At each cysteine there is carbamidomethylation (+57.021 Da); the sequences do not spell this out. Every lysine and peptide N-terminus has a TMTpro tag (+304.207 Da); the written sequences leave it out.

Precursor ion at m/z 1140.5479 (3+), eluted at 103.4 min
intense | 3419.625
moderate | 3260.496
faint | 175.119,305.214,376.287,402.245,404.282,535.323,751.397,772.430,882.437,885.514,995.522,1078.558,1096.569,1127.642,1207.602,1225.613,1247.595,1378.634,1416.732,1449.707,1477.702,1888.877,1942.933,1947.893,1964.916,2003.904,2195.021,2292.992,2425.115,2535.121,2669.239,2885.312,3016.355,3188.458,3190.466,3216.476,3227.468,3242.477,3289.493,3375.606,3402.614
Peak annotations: nothing assigned
Proposed peptide: unidentified
Measured neutral mass: 3418.622 Da

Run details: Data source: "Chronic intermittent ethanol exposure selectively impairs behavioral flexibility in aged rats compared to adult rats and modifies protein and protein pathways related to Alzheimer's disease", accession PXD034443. Biological source: Rattus norvegicus. Digestion protease: trypsin. Acquisition was done on Q Exactive HF.